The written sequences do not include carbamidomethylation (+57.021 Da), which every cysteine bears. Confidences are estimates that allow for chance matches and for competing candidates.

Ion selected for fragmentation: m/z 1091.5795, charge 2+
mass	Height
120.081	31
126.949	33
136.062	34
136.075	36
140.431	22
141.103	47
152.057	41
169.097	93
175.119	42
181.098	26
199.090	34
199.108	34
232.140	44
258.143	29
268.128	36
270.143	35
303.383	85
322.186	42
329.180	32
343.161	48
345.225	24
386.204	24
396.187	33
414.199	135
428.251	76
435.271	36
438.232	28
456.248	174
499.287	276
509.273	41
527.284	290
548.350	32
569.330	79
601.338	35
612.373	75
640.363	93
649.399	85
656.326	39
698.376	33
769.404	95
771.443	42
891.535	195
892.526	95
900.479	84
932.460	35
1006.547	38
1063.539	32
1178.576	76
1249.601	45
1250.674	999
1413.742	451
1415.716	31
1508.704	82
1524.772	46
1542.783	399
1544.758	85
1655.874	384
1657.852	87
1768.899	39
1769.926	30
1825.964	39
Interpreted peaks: 120.081: imm(F); 136.075: imm(Y); 141.103: a2; 169.097: b2; 175.119: y1; 181.098: int. PT-H2O; 199.108: int. PT; 258.143: int. SGI; 270.143: b3; 322.186: y2; 343.161: int. PTSG; 386.204: a5; 396.187: b5-H2O; 414.199: b5; 435.271: y3; 499.287: a6; 509.273: b6-H2O; 527.284: b6; 548.350: y4; 569.330: int. PTSGII; 612.373: a7; 640.363: b7; 649.399: y5; 698.376: y11-H2O 2+; 769.404: b8; 891.535: y7; 932.460: b9; 1006.547: y8; 1250.674: y10; 1413.742: y11; 1524.772: y12-H2O; 1542.783: y12; 1655.874: y13; 1825.964: y15
Peptide candidates:
* APTSGIIEYPFDLETIIFR: 99%
Modifications: none
Calculated monoisotopic mass: 2181.1358 Da
Mass error: +4.0 ppm
Cleavages seen: 15 of 18
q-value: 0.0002
Species: Stylophora pistillata
Neutral mass: 2181.144 Da

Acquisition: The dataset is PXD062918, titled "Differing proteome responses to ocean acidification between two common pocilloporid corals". The analysed material came from Stylophora pistillata. The sample: material: whole body tissue; treatment: seawater pCO2 ~940 ppm; time: 62 days; medium: seawater at 28 C; method: Q Exactive HF, label-free. Peptides were produced with trypsin as the protease. The fragmentation method was HCD.